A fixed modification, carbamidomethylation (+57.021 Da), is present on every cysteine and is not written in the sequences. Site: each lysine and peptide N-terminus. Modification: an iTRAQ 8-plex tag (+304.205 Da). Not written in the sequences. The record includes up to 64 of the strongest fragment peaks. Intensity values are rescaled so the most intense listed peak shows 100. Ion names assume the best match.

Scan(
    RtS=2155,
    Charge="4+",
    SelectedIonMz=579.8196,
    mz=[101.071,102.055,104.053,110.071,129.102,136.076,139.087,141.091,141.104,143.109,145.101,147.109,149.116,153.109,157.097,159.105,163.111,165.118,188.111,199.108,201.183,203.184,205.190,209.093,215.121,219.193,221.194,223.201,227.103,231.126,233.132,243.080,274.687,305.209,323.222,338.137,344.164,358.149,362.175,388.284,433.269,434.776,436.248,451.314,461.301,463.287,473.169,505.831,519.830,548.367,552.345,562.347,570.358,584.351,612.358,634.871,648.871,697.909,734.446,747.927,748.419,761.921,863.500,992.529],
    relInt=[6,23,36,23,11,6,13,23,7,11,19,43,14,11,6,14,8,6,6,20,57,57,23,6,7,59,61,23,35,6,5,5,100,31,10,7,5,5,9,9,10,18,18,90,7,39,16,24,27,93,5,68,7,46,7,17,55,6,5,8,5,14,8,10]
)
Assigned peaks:
| m/z | ion |
|---|---|
| 451.314 | y1 |
| 548.367 | y2 |
| 274.687 | y2^2 |
| 436.248 | b1 |
| 434.776 | b2^2 |
| 463.287 | b3^2 |
| 519.830 | b4^2 |
| 584.351 | b5^2 |
| 648.871 | b6^2 |
| 761.921 | b8^2 |
| 473.169 | int. PEMD |
| 102.055 | Imm-E |
| 104.053 | Imm-M |
| 305.209 | whole tag |
Leading candidate: MKGLEEPEMDPK 99%
Monoisotopic mass: 2315.2633 Da; Error: -6.0 ppm; Explained intensity: 42%; Backbone bonds with an ion: 9 of 11; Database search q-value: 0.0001; Precursor neutral mass: 2315.249 Da; Stretches of unproven order: P7-E8, M9-D10

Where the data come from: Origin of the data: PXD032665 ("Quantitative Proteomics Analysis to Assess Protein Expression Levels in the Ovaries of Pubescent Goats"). Organism: Capra hircus. Recorded for this sample: strain: Anhui white goat; material: ovary; itraq mix: prepubertal and pubertal ovaries. Proteins were subjected to digestion with trypsin. The spectra were recorded on Q Exactive HF.